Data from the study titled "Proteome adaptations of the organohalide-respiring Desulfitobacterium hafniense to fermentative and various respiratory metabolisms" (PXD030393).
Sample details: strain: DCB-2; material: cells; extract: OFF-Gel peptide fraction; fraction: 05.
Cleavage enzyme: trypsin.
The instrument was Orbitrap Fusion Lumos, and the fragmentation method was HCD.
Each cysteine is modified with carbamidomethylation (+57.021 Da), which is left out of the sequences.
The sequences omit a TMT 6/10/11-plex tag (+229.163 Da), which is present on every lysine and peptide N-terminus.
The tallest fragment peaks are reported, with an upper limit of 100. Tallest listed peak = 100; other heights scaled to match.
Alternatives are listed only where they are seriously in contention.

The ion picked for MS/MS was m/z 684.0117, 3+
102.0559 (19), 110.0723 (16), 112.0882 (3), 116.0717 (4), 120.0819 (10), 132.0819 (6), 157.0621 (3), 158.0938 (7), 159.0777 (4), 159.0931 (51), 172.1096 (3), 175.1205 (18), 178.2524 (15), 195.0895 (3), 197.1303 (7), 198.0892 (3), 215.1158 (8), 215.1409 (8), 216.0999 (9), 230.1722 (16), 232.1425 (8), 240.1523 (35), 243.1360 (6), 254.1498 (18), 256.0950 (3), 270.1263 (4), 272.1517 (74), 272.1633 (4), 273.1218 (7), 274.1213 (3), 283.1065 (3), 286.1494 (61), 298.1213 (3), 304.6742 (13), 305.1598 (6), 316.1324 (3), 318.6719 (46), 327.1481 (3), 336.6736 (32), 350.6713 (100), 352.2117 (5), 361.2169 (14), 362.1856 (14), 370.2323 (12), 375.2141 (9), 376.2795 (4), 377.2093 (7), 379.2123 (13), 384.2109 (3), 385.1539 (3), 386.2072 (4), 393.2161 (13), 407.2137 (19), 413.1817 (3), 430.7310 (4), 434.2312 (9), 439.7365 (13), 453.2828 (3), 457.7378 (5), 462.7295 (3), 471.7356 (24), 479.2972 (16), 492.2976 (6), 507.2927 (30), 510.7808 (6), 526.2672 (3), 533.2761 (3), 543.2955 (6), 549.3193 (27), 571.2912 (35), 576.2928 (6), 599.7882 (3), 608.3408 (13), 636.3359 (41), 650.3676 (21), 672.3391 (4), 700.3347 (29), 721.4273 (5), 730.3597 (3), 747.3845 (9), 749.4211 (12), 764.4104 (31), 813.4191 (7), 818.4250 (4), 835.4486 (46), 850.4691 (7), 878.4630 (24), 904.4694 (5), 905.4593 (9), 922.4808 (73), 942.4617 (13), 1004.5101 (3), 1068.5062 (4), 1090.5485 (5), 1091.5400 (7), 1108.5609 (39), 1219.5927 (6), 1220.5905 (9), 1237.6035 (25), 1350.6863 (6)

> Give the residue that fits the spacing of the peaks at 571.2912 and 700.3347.
Here the gap is 129.0435, a match for glutamate (E) with its residue mass of 129.0426.

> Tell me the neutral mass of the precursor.
Computed: 2049.013 Da. Method: (m/z − 1.00728) × 3.

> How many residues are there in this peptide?
The peptide is 16 residues long.

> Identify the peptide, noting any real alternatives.
M[+15.9949]GHEIEWSANTGLFGR - secure

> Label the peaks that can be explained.
  350.6713 b4++
  922.4808 y9
  286.1494 b3++
  159.0931 immonium W
  835.4486 y8
  636.3359 b4-CH4SO
  1108.5609 y10
  571.2912 b3
  764.4104 y7
  507.2927 b3-CH4SO
  700.3347 b4
  549.3193 y5
  1237.6035 y11
  878.4630 b6-CH4SO
  471.7356 b6++
  650.3676 y6
  407.2137 b5++
  102.0559 immonium E
  254.1498 internal TGL-H2O
  175.1205 y1
  230.1722 intact tag
  110.0723 immonium H
  362.1856 y3-NH3
  942.4617 b6
  379.2123 y3
  749.4211 b5-CH4SO
  370.2323 b2-CH4SO
  120.0819 immonium F
  1220.5905 y11-NH3
  434.2312 b2
  905.4593 y9-NH3
  747.3845 y7-NH3
  216.0999 internal NT
  232.1425 y2
  215.1409 internal EI-CO
  215.1158 y2-NH3
  813.4191 b5
  158.0938 y1-NH3
  273.1218 internal SAN
  1091.5400 y10-NH3
  377.2093 b1
  1219.5927 y11-H2O
  243.1360 internal EI
  1350.6863 y12
  492.2976 y4
  543.2955 a3
  904.4694 y9-H2O
  1090.5485 y10-H2O
  386.2072 internal NTGL
  672.3391 a4
  272.1633 internal TGL
  818.4250 y8-NH3
  159.0777 internal SA
  198.0892 internal NT-H2O
  316.1324 internal EW
  298.1213 internal EW-H2O
  274.1213 internal WS
  195.0895 internal GH
  112.0882 immonium R-NH3
  462.7295 b6-H2O++

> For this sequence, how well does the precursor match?
By calculation the m/z is 684.0053, which means an error of +9.3 ppm.

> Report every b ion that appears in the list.
b1, b2, b3, b4, b5 and b6.